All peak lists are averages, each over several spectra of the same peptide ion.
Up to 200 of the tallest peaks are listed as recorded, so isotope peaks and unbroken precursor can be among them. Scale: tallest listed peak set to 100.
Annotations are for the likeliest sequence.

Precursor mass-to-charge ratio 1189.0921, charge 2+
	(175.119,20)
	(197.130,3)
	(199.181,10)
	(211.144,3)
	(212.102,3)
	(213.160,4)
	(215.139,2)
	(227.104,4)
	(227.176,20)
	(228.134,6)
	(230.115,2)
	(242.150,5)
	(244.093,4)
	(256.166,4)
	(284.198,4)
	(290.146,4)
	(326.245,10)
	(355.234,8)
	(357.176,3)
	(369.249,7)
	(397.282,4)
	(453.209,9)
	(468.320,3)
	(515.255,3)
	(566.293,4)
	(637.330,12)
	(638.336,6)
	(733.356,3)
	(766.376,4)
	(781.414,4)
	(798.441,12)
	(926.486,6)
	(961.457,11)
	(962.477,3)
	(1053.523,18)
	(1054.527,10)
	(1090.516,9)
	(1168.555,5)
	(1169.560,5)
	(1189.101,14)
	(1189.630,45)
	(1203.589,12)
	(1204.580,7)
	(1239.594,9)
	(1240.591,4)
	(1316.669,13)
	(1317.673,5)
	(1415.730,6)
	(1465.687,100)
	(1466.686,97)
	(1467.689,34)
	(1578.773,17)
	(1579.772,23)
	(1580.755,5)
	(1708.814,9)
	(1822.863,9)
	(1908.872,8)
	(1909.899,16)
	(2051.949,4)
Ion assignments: y1 at 175.119; y2 at 290.146; y3 at 453.209; y4 at 566.293; y5 at 637.330; y6 at 766.376; y9 at 1053.523; y10 at 1168.555; y11 at 1239.594; y13 at 1465.687; y13^2 at 733.356; y14 at 1578.773; y16 at 1822.863; y19 at 2051.949; b2 at 227.176; b3 at 326.245; b4 at 397.282; b5 at 468.320; b8-18 at 781.414; a2 at 199.181; parent^2 at 1189.101; int. LP at 211.144; int. AAS-18 at 212.102; int. LV at 213.160; int. PE at 227.104; int. AAS at 230.115; int. VAA at 242.150; int. LVA at 284.198; int. LVAA at 355.234; y5+i at 638.336; y9+i at 1054.527; y10+i at 1169.560; y11+i at 1240.591; y13+i at 1466.686; y13+2i at 1467.689; y14+i at 1579.772; y14+2i at 1580.755
Leading candidate: LLVAASN[Deamidated]ELPEADSSLEALYDR, very strong
Modifications: deamidation on N7
Monoisotopic mass: 2376.1697 Da
Share of listed intensity explained: 72%
Cleavages seen: 16 of 21
Protein: Regulatory ATPase RavA (ravA, P31473)
Taxon: Escherichia coli

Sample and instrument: The sample analysed here came from Escherichia coli. Fragmentation type: HCD.